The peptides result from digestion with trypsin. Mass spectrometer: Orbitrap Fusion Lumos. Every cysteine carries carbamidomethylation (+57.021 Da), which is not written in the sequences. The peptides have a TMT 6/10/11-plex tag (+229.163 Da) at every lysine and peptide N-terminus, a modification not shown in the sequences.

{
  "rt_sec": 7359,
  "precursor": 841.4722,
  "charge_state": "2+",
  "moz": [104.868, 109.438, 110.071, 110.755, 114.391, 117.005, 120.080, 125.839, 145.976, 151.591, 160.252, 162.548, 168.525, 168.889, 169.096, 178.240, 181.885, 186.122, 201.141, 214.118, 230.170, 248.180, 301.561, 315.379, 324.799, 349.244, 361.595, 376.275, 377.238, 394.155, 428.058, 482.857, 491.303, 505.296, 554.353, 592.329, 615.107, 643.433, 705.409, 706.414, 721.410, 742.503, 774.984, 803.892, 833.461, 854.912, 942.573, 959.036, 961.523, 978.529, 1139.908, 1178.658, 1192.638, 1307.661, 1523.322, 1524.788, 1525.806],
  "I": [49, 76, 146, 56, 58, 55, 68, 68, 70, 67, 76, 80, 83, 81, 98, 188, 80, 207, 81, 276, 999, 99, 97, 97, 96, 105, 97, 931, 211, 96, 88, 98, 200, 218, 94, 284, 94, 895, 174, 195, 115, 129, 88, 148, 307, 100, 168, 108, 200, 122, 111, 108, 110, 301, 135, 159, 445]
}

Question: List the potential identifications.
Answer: FQSLQQMVDK
Reliability: 99%

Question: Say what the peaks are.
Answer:
- 120.080: immonium F
- 230.170: whole tag
- 349.244: a1
- 376.275: y1
- 377.238: b1
- 491.303: y2
- 505.296: b2
- 592.329: b3
- 705.409: b4
- 721.410: y4
- 833.461: b5
- 961.523: b6